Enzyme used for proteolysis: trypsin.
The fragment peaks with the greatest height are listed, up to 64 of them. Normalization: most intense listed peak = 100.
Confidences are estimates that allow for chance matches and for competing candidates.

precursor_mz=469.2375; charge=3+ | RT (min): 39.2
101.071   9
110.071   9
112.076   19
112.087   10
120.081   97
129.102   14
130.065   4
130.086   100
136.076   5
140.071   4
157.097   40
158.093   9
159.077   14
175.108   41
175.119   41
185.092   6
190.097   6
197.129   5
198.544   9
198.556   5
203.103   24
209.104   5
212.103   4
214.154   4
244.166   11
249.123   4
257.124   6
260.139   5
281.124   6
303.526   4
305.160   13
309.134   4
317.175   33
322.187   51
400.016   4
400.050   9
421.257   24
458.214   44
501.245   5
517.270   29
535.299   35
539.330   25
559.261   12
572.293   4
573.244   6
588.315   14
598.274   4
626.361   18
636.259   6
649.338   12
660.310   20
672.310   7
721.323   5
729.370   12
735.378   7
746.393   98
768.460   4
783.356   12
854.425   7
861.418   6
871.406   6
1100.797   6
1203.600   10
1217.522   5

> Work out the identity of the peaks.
{"175.119": "y1+ +R", "322.187": "y2+ +F", "421.257": "y3+ +V", "535.299": "y4+ +N", "649.338": "y5+ +N", "746.393": "y6+ +P", "861.418": "y7+ +D", "1203.600": "y9+ +WR", "203.103": "b2+ +TT", "660.310": "b5+ +WRD", "871.406": "b7+ +PN", "158.093": "y1-NH3+", "305.160": "y2-NH3+", "729.370": "y6-NH3+", "185.092": "b2-H2O+", "175.108": "a2+", "212.103": "PN internal", "458.214": "WRD internal", "559.261": "TWRD internal", "112.087": "imm(R-NH3)", "120.081": "imm(F)"}

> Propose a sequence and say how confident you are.
1. TTWRDPNNVFR	0.99